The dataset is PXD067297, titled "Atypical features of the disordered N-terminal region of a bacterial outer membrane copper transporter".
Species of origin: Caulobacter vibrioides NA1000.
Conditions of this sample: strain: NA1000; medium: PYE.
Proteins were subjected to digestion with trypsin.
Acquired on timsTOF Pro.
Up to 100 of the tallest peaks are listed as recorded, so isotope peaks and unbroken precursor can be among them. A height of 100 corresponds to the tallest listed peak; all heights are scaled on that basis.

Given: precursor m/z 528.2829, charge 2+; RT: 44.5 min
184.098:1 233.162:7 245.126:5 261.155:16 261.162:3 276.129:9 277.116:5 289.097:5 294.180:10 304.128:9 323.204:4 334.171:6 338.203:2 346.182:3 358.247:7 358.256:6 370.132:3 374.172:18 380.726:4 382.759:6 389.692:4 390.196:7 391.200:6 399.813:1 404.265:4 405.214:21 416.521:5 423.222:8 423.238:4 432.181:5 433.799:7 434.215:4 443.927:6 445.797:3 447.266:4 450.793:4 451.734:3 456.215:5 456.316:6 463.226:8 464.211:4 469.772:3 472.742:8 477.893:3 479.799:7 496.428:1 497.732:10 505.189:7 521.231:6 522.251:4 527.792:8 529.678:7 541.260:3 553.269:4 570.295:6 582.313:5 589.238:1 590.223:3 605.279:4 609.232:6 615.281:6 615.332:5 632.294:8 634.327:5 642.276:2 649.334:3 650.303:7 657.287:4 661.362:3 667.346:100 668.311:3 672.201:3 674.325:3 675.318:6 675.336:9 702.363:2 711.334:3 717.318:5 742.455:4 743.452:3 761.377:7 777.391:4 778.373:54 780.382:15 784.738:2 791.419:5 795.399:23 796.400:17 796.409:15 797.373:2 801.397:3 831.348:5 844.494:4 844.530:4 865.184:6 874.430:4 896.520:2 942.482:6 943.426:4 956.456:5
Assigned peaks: 294.180 = y_2+ +FK, 423.222 = y_3+ +E, 570.295 = y_4+ +F, 667.346 = y_5+ +P, 334.171 = y_5++, 795.399 = y_6+ +Q, 942.482 = y_7+ +F, 261.162 = b_2+ +LF, 405.214 = y_3-H2O+, 553.269 = y_4-NH3+, 649.334 = y_5-H2O+, 777.391 = y_6-H2O+, 778.373 = y_6-NH3+, 389.692 = y_6-NH3++, 463.226 = y_7-NH3++, 615.332 = b_5-H2O+, 233.162 = a_2+, 245.126 = internal-PF, 277.116 = internal-FE, 374.172 = internal-PFE, 796.400 = y_6+ 13C, 796.409 = y_6+ 13C
Top candidate: LFQPFEFK (prob. 0.99)
Modified residues: none; Chemical formula: C54H74N10O12; Calculated mass: 1054.5488 Da; Error: +2.3 ppm; Share of listed intensity explained: 46%; Protein's organism: Caulobacter vibrioides; Specificity: one end was not made by the enzyme